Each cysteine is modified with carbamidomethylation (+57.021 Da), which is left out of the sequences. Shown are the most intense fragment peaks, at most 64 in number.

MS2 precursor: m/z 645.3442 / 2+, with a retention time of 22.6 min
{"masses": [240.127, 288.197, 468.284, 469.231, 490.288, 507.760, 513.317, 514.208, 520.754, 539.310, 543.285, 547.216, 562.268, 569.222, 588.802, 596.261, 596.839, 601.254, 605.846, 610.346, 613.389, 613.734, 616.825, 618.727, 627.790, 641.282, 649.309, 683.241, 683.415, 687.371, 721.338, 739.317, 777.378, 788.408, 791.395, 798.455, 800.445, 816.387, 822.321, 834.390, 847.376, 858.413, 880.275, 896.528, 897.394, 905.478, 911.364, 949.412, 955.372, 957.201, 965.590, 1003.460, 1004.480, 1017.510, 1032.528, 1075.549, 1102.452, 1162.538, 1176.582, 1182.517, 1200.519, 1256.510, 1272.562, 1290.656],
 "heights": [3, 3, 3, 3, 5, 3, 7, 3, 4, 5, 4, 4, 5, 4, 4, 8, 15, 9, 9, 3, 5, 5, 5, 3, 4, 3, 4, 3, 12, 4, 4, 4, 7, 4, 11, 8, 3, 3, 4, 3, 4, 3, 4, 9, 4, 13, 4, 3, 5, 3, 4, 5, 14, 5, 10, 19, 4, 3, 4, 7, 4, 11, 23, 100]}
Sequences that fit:
1. LTGGYDAVPAVAR, about even
Observed mass: 1288.674 Da
Peak identities: 1075.55 (y11); 683.42 (y7); 798.46 (y8); 513.32 (y5); 777.38 (b8); 1176.58 (y12); 588.80 (y12 2+)

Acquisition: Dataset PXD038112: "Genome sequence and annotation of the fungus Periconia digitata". Biological source: Periconia digitata. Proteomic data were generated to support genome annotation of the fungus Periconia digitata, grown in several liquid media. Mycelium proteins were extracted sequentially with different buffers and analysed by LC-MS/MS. Sample conditions: strain: Y3 (CNCM I-4278); material: mycelium. The digesting enzyme was trypsin. The instrument used was timsTOF Pro.